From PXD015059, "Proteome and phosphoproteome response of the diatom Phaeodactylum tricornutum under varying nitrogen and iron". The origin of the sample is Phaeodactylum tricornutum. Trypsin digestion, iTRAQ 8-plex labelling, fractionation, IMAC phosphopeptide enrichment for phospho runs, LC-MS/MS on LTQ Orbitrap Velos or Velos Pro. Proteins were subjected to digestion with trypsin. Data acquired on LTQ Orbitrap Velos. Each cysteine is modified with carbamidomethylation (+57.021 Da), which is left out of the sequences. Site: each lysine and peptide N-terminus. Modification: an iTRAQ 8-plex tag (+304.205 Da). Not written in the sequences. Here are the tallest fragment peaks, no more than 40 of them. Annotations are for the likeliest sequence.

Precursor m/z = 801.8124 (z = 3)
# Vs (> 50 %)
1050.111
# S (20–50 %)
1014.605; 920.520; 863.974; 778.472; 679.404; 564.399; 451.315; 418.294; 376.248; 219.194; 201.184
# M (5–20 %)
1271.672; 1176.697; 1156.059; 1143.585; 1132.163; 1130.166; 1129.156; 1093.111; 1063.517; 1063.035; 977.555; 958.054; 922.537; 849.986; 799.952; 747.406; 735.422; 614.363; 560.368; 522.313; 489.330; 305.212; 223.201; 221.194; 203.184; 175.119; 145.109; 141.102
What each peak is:
  451.32 y1
  564.40 y2
  1176.70 y7
  922.54 y12²⁺
  958.05 y13²⁺
  1014.61 y14²⁺
  376.25 b1
  489.33 b2
  560.37 b3
  614.36 b8²⁺
  735.42 b10²⁺
  799.95 b11²⁺
  863.97 b12²⁺
  920.52 b13²⁺
  305.21 tag ion
Proposed sequence: AIAPIRWDLEEQILK
Estimated confidence: 0.99
Modifications: only the fixed ones | Elemental formula: C97[13C]14H183N27[15N]2O29 | Calculated monoisotopic mass: 2402.4147 Da | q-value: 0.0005 | Organism: Phaeodactylum tricornutum | Measured neutral mass: 2402.415 Da